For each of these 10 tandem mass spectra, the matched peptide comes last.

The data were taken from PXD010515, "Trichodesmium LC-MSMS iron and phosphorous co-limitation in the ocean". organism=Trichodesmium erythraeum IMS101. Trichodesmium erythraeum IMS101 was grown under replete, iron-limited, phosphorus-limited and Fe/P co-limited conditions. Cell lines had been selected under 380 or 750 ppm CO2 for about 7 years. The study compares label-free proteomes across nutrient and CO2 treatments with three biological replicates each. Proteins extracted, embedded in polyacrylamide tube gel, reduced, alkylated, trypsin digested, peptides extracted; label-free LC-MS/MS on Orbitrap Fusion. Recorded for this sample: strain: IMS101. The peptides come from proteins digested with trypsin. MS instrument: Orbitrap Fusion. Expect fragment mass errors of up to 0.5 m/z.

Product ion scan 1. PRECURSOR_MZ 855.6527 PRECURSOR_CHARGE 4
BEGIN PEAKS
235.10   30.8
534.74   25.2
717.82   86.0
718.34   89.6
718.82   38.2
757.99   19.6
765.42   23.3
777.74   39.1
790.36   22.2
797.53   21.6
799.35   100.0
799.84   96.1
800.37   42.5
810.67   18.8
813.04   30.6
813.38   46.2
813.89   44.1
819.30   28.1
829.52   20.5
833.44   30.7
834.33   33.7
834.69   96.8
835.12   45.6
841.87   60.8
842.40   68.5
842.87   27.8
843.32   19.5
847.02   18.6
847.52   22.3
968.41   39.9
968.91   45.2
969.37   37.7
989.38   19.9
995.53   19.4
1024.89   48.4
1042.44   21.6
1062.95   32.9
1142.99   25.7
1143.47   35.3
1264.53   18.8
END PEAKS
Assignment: RPPGWENTQRPDYIPQFSDKDKNTEANSE
Confidence in the match: 0.90
Monoisotopic mass: 3418.5814 Da
Backbone bonds with an ion: 6 of 28
Protein's organism: Trichodesmium erythraeum
Fragment matches:
  235.10 y2
  717.82 b12²⁺
  799.35 b13²⁺
  819.30 b7-H2O
  847.02 b14-H2O²⁺ or y15-NH3²⁺
  968.91 b16²⁺
  989.38 y9-H2O
  1143.47 b19²⁺
  1264.53 b21²⁺

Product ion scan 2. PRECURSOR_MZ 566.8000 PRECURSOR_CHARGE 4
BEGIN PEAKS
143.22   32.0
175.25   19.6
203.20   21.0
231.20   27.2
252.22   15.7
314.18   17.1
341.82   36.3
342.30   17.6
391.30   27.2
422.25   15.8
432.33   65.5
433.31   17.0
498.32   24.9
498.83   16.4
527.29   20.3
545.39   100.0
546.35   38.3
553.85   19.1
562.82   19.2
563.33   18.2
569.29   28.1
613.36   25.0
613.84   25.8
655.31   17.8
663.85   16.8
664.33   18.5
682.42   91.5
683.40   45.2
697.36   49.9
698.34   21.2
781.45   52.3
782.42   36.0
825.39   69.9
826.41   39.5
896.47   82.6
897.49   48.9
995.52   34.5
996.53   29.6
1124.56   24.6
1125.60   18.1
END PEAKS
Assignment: AVNHFQQLTTEVDVHLSVAR
Confidence in the match: 0.99
Monoisotopic mass: 2263.1709 Da
Backbone bonds with an ion: 14 of 19
Protein's organism: Trichodesmium erythraeum
Fragment matches:
  143.22 a2 or b3²⁺
  175.25 y1
  341.82 y6²⁺
  391.30 y7²⁺
  422.25 b4
  432.33 y4
  433.31 y4 iso1
  498.32 y9²⁺
  527.29 y5-H2O
  545.39 y5
  546.35 y5 iso1
  553.85 y10-H2O²⁺
  562.82 y10²⁺
  569.29 b5
  613.36 y11²⁺
  663.85 y12²⁺
  682.42 y6
  683.40 y6 iso1
  697.36 b6
  698.34 b6 iso1
  781.45 y7
  825.39 b7
  826.41 b7 iso1
  896.47 y8
  897.49 y8 iso1
  995.52 y9
  1124.56 y10
  1125.60 y10 iso1

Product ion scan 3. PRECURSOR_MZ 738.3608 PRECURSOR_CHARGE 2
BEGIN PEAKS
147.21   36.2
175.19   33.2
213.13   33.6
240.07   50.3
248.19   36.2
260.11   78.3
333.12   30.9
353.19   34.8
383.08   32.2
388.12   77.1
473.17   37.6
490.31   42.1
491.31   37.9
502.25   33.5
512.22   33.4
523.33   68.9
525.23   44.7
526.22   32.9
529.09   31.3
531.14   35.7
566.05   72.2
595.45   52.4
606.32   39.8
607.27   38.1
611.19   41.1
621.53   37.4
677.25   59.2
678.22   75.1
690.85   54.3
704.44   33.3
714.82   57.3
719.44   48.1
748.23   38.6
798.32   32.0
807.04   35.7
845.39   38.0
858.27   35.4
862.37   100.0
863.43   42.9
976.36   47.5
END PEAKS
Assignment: MQQLLNAADNETK
Confidence in the match: 0.99
Monoisotopic mass: 1474.7086 Da
Backbone bonds with an ion: 8 of 12
Protein's organism: Trichodesmium erythraeum
Fragment matches:
  147.21 y1
  248.19 y2
  260.11 b2
  388.12 b3
  606.32 y5
  677.25 y6
  748.23 y7
  862.37 y8
  863.43 y8 iso1

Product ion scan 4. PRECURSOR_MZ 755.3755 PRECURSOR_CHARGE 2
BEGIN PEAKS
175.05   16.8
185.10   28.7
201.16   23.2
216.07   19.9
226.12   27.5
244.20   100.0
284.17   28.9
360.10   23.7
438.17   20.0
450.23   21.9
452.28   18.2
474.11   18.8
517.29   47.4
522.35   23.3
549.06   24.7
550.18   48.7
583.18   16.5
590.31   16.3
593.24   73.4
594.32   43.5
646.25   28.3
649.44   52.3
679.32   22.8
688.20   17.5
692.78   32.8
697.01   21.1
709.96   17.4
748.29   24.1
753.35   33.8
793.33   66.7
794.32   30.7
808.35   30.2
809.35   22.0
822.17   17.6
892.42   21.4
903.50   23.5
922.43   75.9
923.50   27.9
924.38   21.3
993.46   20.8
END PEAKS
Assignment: VTTNTTVFEGTDPK
Confidence in the match: 0.99
Monoisotopic mass: 1508.7359 Da
Backbone bonds with an ion: 5 of 13
Protein's organism: Trichodesmium erythraeum
Fragment matches:
  201.16 b2
  226.12 y2-H2O
  244.20 y2
  284.17 b3-H2O
  517.29 y5 or b5
  590.31 a6
  646.25 y6
  697.01 y13-H2O²⁺
  793.33 y7
  794.32 y7 iso1
  892.42 y8
  993.46 y9 or b9

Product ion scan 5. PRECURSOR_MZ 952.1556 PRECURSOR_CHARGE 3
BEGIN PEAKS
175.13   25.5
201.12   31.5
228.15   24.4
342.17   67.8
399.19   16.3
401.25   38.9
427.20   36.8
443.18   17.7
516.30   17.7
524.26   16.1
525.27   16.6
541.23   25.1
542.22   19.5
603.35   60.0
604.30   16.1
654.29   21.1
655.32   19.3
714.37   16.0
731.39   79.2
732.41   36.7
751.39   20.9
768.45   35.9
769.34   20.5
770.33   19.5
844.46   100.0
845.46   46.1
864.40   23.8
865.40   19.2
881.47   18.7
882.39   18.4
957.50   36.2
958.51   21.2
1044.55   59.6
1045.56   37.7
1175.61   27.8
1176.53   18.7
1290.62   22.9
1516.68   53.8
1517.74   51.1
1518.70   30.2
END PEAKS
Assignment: EVPSLENLNIQTPEDMSLLQSDLLR
Confidence in the match: 0.90
Runners-up: EVPSELNLNIQTPEDMSLLQSDLLR (prob. 0.05)
Two adjacent residues could be the other way round.
Monoisotopic mass: 2853.4430 Da
Backbone bonds with an ion: 11 of 24
Protein's organism: Trichodesmium erythraeum
Fragment matches (best match):
  175.13 y1
  201.12 a2
  401.25 y3
  516.30 y4
  603.35 y5
  604.30 y5 iso1
  714.37 y6-NH3
  731.39 y6
  732.41 y6 iso1
  751.39 b7-H2O
  844.46 y7
  845.46 y7 iso1
  864.40 b8-H2O or y15-H2O²⁺
  957.50 y8
  958.51 y8 iso1
  1044.55 y9
  1045.56 y9 iso1
  1175.61 y10
  1176.53 y10 iso1
  1290.62 y11
  1516.68 y13
  1517.74 y13 iso1

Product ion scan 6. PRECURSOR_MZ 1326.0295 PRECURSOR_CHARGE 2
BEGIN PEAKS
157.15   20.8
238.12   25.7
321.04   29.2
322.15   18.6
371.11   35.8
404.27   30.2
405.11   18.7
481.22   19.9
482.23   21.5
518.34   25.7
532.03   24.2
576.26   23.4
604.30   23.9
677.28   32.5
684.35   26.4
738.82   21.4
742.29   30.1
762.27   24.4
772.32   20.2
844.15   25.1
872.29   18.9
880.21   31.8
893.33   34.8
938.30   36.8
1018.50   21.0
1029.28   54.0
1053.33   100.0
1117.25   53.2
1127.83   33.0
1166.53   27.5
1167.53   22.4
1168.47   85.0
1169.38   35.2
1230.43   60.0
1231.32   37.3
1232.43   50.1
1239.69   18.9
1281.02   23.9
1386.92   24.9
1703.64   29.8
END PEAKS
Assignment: LDSSNPSADC(cam)C(cam)TILC(cam)SETTGC(cam)M(ox)R
Confidence in the match: 0.90
Monoisotopic mass: 2650.0438 Da
Backbone bonds with an ion: 5 of 22
Protein's organism: Trichodesmium erythraeum
Fragment matches:
  157.15 y1-H2O
  482.23 y3
  684.35 b7-NH3
  772.32 b8
  1029.28 b10-H2O
  1117.25 y9
  1168.47 y20²⁺
  1230.43 y10
  1231.32 y10 iso1

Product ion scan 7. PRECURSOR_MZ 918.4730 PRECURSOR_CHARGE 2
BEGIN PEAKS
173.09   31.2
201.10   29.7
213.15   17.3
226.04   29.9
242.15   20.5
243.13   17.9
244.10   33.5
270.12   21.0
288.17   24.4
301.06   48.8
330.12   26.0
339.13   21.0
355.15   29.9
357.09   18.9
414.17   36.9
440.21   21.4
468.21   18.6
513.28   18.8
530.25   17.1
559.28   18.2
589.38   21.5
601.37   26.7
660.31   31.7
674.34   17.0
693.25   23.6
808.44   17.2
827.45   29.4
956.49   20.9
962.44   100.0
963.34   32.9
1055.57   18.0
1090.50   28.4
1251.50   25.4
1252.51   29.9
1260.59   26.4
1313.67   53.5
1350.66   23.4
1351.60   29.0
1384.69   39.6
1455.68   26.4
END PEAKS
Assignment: GVSIEVDNTNFATEVLK
Confidence in the match: 0.90
Monoisotopic mass: 1834.9313 Da
Backbone bonds with an ion: 6 of 16
Protein's organism: Trichodesmium erythraeum
Fragment matches:
  226.04 b3-H2O
  242.15 y2-H2O
  244.10 b3
  339.13 b4-H2O
  357.09 b4
  468.21 b5-H2O
  589.38 y5
  660.31 y6
  1251.50 y11
  1350.66 y12

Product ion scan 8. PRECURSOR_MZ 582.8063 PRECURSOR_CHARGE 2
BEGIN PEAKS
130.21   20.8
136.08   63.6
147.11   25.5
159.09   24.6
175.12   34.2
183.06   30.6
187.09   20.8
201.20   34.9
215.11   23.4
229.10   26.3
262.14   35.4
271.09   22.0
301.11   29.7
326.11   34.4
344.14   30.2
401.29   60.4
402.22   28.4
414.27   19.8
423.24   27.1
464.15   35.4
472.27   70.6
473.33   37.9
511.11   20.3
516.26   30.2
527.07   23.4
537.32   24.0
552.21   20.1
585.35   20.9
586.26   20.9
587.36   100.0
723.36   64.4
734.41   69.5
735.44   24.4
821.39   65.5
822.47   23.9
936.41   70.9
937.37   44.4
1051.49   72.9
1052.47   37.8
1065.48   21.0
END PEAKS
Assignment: VDNLWNYIK
Confidence in the match: 0.99
Monoisotopic mass: 1163.5975 Da
Backbone bonds with an ion: 6 of 8
Protein's organism: Trichodesmium erythraeum
Fragment matches:
  130.21 y1-NH3
  136.08 imm. Y
  147.11 y1
  159.09 imm. W
  187.09 a2
  215.11 b2
  301.11 a3
  414.27 a4
  423.24 y3
  537.32 y4
  723.36 y5
  1065.48 y8

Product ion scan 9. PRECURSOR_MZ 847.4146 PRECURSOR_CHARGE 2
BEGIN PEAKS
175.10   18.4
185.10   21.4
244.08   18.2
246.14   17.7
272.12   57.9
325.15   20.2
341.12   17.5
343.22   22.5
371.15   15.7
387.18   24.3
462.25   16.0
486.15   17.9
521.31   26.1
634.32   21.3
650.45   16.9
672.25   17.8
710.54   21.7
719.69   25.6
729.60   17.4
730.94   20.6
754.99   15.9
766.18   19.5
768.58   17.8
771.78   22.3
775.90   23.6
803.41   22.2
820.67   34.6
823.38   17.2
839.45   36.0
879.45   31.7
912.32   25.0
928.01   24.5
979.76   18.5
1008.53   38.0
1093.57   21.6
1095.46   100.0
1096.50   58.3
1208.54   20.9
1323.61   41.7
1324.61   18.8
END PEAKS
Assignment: VDGVDISENMIQFAR
Confidence in the match: 0.99
Monoisotopic mass: 1692.8141 Da
Backbone bonds with an ion: 10 of 14
Protein's organism: Trichodesmium erythraeum
Fragment matches:
  175.10 y1
  244.08 a3
  246.14 y2
  272.12 b3
  343.22 a4
  371.15 b4
  486.15 b5
  521.31 y4
  634.32 y5
  879.45 y7
  912.32 b9-NH3
  1008.53 y8
  1095.46 y9
  1096.50 y9 iso1
  1208.54 y10
  1323.61 y11
  1324.61 y11 iso1

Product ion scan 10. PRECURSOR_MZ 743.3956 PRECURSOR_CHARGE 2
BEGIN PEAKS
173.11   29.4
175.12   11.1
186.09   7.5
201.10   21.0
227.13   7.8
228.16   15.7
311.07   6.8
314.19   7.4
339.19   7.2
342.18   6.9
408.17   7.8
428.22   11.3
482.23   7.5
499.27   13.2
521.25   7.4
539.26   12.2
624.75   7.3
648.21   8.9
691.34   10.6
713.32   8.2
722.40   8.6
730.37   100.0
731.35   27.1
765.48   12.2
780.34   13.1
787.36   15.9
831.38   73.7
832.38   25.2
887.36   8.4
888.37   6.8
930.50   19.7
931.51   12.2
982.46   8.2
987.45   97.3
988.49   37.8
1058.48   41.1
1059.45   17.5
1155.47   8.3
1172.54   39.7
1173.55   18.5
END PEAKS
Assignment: SLLNAGVTPC(cam)GLGAR
Confidence in the match: 0.99
Monoisotopic mass: 1484.7769 Da
Backbone bonds with an ion: 8 of 14
Protein's organism: Trichodesmium erythraeum
Fragment matches:
  173.11 a2
  175.12 y1
  201.10 b2
  228.16 y2-H2O
  314.19 b3
  428.22 b4
  482.23 b5-NH3
  499.27 b5
  539.26 b6-NH3
  713.32 y7-NH3
  730.37 y7
  731.35 y7 iso1
  831.38 y8
  832.38 y8 iso1
  930.50 y9
  931.51 y9 iso1
  987.45 y10
  988.49 y10 iso1
  1058.48 y11
  1059.45 y11 iso1
  1172.54 y12
  1173.55 y12 iso1